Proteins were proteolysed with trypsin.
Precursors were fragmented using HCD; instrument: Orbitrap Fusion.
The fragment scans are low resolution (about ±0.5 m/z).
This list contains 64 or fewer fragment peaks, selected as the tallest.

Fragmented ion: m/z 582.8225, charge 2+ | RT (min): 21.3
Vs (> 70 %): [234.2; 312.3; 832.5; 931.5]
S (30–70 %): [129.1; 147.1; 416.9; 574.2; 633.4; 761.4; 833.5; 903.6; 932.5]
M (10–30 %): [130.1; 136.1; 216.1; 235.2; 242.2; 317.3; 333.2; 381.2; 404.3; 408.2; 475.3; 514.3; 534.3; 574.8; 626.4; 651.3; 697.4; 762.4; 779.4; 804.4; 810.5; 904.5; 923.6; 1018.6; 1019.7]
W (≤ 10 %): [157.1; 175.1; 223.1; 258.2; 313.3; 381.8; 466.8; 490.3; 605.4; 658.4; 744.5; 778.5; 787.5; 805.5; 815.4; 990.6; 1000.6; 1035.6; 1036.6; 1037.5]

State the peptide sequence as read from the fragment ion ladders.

The neutral mass calculated from the precursor m/z 582.8225 and charge 2+ is 1163.630 Da.

y ladder, starting at 19.018 for water plus a proton, read from the C-terminus:
y1 147.1: +128.1 = K/Q
y2 234.2: +87.1 = S
y3 333.2: +99.0 = V
y4 404.3: +71.1 = A
y? 778.5: +374.2 = a gap that this step does not resolve
Remainder from the last y ion to MH+: 386.1 = a gap that this step does not resolve

The b series is read from the N-terminus and starts from a proton (1.007):
b? 534.3: +533.3 = a gap that this step does not resolve
b? 633.4: +99.1 = V
b? 761.4: +128.0 = K/Q
b? 832.5: +71.1 = A
b? 931.5: +99.0 = V
b? 1018.6: +87.1 = S
Subtract the last b ion from the whole peptide (MH+, less water): 128.0 = K/Q

From b 534.3, y 778.5 and the neutral mass: 147.2 = F

Reading, N- to C-terminus: [386.1]FV(K/Q)AVS(K/Q) (unresolved stretches are given as masses).

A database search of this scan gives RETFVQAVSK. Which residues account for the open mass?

386.1 Da is RET, whose residues add up to 386.191.
Total: 1163.630 Da calculated, 1163.630 Da from the precursor.

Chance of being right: 99%
Identified fragments: 147.1 -> y1 +K, 234.2 -> y2 +S, 333.2 -> y3 +V, 404.3 -> y4 +A, 778.5 -> y7 +FVQ, 534.3 -> b4, 633.4 -> b5 +V, 317.3 -> b5++, 761.4 -> b6 +Q, 832.5 -> b7 +A, 416.9 -> b7++, 931.5 -> b8 +V, 1018.6 -> b9 +S, 216.1 -> y2-H2O, 514.3 -> y5-H2O, 744.5 -> b6-NH3, 815.4 -> b7-NH3, 1000.6 -> b9-H2O, 129.1 -> a1, 258.2 -> a2, 605.4 -> a5, 990.6 -> y9-H2O or a9, 574.2 -> prec-H2O++, 762.4 -> b6 M+1, 833.5 -> b7 M+1, 932.5 -> b8 M+1, 1019.7 -> b9 M+1